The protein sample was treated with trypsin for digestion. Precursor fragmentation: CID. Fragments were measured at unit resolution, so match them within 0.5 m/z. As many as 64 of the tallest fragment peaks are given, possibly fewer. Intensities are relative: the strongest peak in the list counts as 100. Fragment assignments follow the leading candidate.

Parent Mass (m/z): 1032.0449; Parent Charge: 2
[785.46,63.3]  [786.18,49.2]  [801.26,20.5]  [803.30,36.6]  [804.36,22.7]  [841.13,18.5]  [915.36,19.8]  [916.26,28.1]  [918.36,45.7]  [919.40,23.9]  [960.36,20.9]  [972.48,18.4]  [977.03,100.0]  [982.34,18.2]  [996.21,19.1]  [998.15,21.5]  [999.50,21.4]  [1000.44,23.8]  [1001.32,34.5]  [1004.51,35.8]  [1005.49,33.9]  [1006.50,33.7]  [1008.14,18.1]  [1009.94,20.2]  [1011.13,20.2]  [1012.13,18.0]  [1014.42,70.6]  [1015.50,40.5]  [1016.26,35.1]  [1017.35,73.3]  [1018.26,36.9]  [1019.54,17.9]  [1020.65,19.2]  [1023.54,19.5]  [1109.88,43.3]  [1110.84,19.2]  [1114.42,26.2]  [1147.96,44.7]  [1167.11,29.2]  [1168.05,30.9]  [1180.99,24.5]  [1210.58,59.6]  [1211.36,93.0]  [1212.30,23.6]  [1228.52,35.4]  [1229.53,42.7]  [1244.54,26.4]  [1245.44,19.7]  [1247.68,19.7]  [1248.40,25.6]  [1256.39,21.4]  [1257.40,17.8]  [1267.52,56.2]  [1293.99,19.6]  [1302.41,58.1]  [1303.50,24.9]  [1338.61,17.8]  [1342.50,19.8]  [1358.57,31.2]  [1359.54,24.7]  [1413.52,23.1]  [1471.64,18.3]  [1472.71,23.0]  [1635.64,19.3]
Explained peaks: b7-H2O (801.26); y9 (803.30); y9+i (804.36); b8-H2O (915.36); b8-NH3 (916.26); y10 (918.36); y10+i (919.40); y11-H2O (999.50); y11-NH3 (1000.44); y11 (1017.35); y11+i (1018.26); y13 (1244.54); y13+i (1245.44); y14 (1358.57); y14+i (1359.54); y15 (1471.64)
Candidate peptides:
1. TPMVYLNNIVDGSVASIAAK (prob. 90%)
PTMs: none
Formula: C91H151N23O29S
Intensity explained: 23%
Bonds covered: 6 of 19
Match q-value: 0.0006
Measured neutral mass: 2062.075 Da
Order taken from the database: T1-Y5, N8-I9, G12-K20